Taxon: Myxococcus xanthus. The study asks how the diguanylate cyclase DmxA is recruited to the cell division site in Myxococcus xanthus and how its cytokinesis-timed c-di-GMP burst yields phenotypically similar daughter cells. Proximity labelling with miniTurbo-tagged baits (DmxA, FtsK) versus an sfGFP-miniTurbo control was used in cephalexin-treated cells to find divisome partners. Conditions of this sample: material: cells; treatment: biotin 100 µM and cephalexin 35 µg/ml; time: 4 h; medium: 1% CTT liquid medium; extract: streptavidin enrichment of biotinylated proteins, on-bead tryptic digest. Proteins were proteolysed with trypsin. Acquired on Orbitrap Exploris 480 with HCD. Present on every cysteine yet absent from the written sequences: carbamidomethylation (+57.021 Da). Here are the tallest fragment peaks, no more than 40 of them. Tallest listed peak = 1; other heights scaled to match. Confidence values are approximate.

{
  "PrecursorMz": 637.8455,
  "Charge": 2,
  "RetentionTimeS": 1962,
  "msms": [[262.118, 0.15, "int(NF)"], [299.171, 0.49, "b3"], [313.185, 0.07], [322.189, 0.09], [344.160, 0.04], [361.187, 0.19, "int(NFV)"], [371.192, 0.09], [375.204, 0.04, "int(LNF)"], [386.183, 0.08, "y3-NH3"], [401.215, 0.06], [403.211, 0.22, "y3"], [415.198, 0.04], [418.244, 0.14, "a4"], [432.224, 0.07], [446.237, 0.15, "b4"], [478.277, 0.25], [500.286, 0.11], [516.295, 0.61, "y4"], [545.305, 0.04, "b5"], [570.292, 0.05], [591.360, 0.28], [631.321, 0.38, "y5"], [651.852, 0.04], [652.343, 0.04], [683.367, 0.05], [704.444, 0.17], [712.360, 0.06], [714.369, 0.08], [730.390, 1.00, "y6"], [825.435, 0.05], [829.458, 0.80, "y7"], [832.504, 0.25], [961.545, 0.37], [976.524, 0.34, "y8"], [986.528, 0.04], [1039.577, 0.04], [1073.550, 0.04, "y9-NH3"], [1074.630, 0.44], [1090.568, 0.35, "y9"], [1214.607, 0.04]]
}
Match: ALNFVVDLPMR, 0.90
PTMs: none
Mass error: -6.9 ppm
Matched intensity: 64%
Species: Myxococcus xanthus